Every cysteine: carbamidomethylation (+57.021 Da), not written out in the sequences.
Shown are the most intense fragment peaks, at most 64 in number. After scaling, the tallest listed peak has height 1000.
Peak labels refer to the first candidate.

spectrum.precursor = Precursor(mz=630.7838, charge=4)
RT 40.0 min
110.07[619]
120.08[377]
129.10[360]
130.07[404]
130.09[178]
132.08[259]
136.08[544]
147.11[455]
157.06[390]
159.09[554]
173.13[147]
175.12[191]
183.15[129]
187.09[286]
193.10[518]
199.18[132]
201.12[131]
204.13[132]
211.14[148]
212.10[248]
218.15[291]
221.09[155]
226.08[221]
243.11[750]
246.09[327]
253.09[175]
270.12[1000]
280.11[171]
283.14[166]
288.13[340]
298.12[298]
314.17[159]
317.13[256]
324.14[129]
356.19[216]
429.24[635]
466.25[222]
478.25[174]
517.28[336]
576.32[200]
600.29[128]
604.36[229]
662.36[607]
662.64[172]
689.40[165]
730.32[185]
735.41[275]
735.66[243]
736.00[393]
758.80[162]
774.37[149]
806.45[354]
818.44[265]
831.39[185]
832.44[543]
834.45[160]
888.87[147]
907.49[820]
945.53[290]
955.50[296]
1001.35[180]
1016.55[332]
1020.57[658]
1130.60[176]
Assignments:
147.11 y1 +K
218.15 y2 +A
429.24 y4 +PN
576.32 y5 +F
689.40 y6 +L
818.44 y7 +E
955.50 y8 +H
478.25 y8^2+
774.37 y13^2+
831.39 y14^2+ +N
600.29 y15^3+ +H
735.66 y19^3+
730.32 b18^3+
129.10 y1-H2O
130.09 y1-NH3
201.12 y2-NH3
298.12 b2-H2O
288.13 a2
283.14 PNA internal
110.07 H immonium
120.08 F immonium
136.08 Y immonium
159.09 W immonium
736.00 y19^3+ 13C
Sequence: EWGYADHNGPDHWHELFPNAK
Estimated confidence: 0.99
Calculated mass: 2519.1043 Da; Precursor error: +0.7 ppm; Share of listed intensity explained: 38%; Bonds covered: 12 of 20; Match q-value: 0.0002; Protein: Carbonic anhydrase 3 (CA3, Q3SZX4); Residues: 4-24; Taxon: Bos taurus; Order not shown by the fragments: E1-W2, G3-D6, G9-W13

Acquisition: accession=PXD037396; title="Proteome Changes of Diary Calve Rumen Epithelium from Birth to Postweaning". The sample was taken from Bos taurus. Conditions of this sample: strain: Holstein; material: rumen epithelium. The proteins were cleaved with trypsin. Mass spectrometer: Q Exactive HF. Fragmentation method: HCD.